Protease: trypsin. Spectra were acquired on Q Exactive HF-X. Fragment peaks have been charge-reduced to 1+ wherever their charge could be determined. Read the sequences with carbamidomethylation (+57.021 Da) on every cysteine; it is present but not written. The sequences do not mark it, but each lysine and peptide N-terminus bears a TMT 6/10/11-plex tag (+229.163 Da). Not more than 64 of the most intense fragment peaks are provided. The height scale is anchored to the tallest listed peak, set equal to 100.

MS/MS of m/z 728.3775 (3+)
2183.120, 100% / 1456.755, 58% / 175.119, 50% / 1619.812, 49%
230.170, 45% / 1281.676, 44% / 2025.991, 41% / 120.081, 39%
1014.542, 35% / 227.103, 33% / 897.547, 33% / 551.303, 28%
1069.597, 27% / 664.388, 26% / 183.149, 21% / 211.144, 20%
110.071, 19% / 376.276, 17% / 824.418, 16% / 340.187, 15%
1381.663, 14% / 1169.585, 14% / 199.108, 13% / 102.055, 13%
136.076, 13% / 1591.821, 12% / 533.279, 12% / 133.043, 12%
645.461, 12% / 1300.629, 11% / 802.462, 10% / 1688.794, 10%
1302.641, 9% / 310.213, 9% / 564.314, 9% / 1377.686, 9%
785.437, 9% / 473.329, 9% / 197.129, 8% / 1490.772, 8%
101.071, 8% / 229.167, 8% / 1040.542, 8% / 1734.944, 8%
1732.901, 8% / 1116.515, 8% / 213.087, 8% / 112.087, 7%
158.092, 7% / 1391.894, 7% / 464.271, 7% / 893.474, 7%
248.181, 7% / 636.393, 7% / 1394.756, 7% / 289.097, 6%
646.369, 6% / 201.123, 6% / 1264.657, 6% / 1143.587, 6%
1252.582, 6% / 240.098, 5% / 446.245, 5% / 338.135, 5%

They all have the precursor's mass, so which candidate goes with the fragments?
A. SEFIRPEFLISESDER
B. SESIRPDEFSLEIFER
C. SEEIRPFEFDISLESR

B fits best. Totals of matched b and y ions: 2 for A, 15 for B and 2 for C.

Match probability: 99%
Peak identities: 2183.120 is prec, 175.119 is y1, 1619.812 is b12, 230.170 is whole tag, 120.081 is immonium F, 1014.542 is b7, 1381.663 is y11, 1169.585 is y9, 102.055 is immonium E, 1591.821 is a12, 533.279 is b3, 802.462 is b5, 564.314 is y4, 1377.686 is b10, 785.437 is b5-NH3, 1490.772 is b11, 1040.542 is y8, 1732.901 is b13, 112.087 is immonium R-NH3, 158.092 is y1-NH3, 893.474 is y7, 1143.587 is b8, 446.245 is b2